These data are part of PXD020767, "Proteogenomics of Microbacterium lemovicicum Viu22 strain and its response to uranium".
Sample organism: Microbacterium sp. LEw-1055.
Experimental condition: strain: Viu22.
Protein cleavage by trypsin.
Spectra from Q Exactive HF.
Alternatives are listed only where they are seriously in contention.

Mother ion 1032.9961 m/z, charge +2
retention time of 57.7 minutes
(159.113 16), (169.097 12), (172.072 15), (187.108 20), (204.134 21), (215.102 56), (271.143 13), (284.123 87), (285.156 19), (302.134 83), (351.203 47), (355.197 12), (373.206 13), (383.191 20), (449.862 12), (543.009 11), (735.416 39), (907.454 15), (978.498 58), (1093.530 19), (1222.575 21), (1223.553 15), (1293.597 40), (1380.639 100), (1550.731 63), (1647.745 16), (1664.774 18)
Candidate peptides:
1. VDSVNGLSAEDAGDRVEFGK (prob. 99%)
Modifications: none | Chemical formula: C86H137N25O34 | Calculated monoisotopic mass: 2063.9760 Da | Error: +0.8 ppm | Intensity explained: 88% | Bonds covered: 13 of 19 | Neutral mass: 2063.978 Da | Residues the ladder does not order: V1-D2, G6-L7, G13-D14, R15-E17, G19-K20
Fragment assignments:
(159.113 16) = ?, (169.097 12) = ?, (172.072 15) = int NG, (187.108 20) = a2, (204.134 21) = y2, (215.102 56) = b2, (271.143 13) = ?, (284.123 87) = b3-H2O, (285.156 19) = int NGL, (302.134 83) = b3, (351.203 47) = y3, (355.197 12) = ?, (373.206 13) = ?, (383.191 20) = b4-H2O, (449.862 12) = ?, (543.009 11) = ?, (735.416 39) = y6, (907.454 15) = y8, (978.498 58) = y9, (1093.530 19) = y10, (1222.575 21) = y11, (1223.553 15) = ?, (1293.597 40) = y12, (1380.639 100) = y13, (1550.731 63) = y15, (1647.745 16) = y16-NH3, (1664.774 18) = y16